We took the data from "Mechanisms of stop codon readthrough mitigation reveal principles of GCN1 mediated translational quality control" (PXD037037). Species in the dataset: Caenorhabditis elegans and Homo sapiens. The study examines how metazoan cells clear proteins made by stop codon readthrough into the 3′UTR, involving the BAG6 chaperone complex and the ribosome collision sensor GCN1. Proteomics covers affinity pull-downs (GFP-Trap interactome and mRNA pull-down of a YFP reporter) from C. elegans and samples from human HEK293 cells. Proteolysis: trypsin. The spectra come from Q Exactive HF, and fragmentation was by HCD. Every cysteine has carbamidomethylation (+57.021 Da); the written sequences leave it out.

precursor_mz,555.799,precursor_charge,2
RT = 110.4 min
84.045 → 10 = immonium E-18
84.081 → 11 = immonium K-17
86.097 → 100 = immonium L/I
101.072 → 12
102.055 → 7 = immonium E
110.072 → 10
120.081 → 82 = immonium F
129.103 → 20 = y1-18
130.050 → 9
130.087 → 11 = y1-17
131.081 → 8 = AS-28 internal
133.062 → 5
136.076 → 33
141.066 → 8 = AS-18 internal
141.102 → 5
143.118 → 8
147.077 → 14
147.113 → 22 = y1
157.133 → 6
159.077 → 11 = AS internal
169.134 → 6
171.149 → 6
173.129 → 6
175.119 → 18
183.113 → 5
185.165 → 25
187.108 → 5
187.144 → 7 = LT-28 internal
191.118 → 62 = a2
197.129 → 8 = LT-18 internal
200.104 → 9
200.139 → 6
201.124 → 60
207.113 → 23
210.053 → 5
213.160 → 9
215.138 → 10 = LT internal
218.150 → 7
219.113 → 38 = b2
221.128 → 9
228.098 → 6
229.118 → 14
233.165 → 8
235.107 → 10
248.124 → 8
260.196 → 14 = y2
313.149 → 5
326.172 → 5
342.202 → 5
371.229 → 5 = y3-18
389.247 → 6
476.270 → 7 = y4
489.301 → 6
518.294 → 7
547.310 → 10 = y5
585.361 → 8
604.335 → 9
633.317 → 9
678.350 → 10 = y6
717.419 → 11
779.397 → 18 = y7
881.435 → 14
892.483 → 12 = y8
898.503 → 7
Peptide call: AFLTMASEIK (confidence 99%)
Molecular formula: C50H83N11O15S | Monoisotopic mass: 1109.5791 Da | Bonds covered: 7 of 9 | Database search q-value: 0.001 | Protein match: RAB family (rab-1, Q9UAQ6) | Organism: Caenorhabditis elegans | Measured neutral mass: 1109.583 Da | Termini: one end was not made by the enzyme